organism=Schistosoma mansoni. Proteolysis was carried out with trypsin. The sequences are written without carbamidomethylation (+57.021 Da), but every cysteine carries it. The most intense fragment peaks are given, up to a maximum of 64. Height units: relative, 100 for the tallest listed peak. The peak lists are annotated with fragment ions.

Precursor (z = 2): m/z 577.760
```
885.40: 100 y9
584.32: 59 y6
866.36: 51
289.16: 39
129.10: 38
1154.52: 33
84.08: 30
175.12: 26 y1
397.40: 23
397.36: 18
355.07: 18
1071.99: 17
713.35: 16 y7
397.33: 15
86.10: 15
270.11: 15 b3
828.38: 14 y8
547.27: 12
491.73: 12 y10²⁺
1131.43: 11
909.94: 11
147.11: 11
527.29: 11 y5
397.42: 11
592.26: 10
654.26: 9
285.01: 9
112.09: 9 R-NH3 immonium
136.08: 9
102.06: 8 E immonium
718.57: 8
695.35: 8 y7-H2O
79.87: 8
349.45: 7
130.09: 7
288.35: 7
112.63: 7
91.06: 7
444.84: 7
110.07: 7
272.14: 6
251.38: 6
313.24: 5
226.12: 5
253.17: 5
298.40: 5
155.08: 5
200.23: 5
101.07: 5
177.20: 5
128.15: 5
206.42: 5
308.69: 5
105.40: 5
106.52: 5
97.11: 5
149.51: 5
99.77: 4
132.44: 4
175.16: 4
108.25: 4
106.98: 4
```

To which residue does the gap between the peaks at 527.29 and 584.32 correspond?
The difference is 57.03, which corresponds to glycine (G), residue mass 57.02.

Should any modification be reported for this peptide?
The answer is no.

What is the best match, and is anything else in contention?
* GDPGDEGPTGPR: 0.99

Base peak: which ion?
m/z 885.40 is y9: the last 9 residues (GDEGPTGPR), charge 1+.